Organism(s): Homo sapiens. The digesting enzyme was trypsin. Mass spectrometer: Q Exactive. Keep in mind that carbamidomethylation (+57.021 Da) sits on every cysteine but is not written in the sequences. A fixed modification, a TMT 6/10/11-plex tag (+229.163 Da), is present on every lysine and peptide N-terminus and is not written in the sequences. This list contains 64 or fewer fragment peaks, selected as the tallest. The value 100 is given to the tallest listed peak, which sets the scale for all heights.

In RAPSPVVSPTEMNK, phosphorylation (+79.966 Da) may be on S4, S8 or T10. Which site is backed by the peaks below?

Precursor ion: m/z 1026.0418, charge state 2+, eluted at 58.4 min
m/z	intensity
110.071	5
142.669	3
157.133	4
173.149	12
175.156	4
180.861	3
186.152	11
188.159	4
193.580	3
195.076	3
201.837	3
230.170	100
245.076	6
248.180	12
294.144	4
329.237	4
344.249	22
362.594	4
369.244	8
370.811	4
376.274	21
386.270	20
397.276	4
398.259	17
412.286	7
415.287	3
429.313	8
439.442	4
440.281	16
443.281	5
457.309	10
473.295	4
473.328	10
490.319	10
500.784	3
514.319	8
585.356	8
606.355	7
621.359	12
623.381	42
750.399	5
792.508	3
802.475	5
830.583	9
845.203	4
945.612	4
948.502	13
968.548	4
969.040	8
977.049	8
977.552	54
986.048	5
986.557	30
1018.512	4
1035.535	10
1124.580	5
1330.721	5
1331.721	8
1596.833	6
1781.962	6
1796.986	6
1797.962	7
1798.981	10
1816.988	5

Position of the modification: S4. Written out: RAPS[Phospho]PVVSPTEMNK. It is S4, and not S8, that fits y7 at 1035.535 and y10 at 1330.721. Placement on S4 fits y6 at 948.502, y7 at 1035.535 and y10 at 1330.721; placement on T10 does not.

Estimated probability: 0.99
Fragment assignments:
whole tag: 230.170
b4-H3PO4: 623.381
y1: 376.274
b1: 386.270
b2-NH3: 440.281
y6: 948.502
y3: 621.359
b2: 457.309
y2: 490.319
y7: 1035.535
a2: 429.313
y10 M+1: 1331.721
precursor-H3PO4++: 977.049
y4: 750.399
y10: 1330.721
y7-NH3: 1018.512
y2-NH3: 473.295